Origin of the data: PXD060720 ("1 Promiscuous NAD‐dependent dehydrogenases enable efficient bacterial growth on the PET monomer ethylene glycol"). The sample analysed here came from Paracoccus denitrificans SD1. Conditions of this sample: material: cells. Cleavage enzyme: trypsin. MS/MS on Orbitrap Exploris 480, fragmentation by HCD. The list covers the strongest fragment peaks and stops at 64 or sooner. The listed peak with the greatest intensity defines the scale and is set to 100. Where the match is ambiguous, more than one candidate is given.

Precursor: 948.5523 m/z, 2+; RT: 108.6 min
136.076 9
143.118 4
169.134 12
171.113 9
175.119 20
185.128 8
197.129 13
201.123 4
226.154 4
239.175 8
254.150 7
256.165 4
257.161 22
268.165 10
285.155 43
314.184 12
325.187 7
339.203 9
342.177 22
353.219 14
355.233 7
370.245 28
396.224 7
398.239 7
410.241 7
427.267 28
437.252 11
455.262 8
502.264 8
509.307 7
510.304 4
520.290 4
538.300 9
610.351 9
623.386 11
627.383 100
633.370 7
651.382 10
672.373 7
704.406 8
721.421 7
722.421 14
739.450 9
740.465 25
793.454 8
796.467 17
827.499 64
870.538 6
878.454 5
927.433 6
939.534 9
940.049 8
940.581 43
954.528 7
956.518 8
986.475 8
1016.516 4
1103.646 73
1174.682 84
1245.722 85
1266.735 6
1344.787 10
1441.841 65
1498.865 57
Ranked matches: {"IGGGLGPVAAYLSIPEIIR": "firm, 99%"}
Mods: none; Formula: C88H146N22O24; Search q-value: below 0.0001; Organism: Paracoccus denitrificans; Observed mass: 1895.090 Da; Order not fixed by the main ion series: I1-G2, P15-I18
Ion assignments: 627.383 is y5; 1245.722 is y11; 1174.682 is y10; 1103.646 is y9; 1441.841 is y13; 827.499 is y7; 1498.865 is y14; 285.155 is b4; 940.581 is y8; 370.245 is a5; 427.267 is a6; 740.465 is y6; 257.161 is a4; 175.119 is y1; 722.421 is b9; 197.129 is internal-PV; 169.134 is internal-PV-28; 437.252 is b6-18; 623.386 is a8; 1344.787 is y12; 268.165 is internal-LGP; 651.382 is b8; 136.076 is Imm-Y; 610.351 is y5-17; 339.203 is internal-PVAA; 171.113 is b2; 793.454 is b10; 455.262 is b6; 956.518 is b11; 704.406 is b9-18; 502.264 is internal-PVAAY; 254.150 is internal-GPV; 721.421 is y13(2+); 633.370 is b8-18; 325.187 is internal-GLGP; 398.239 is b5; 201.123 is internal-LS; 143.118 is a2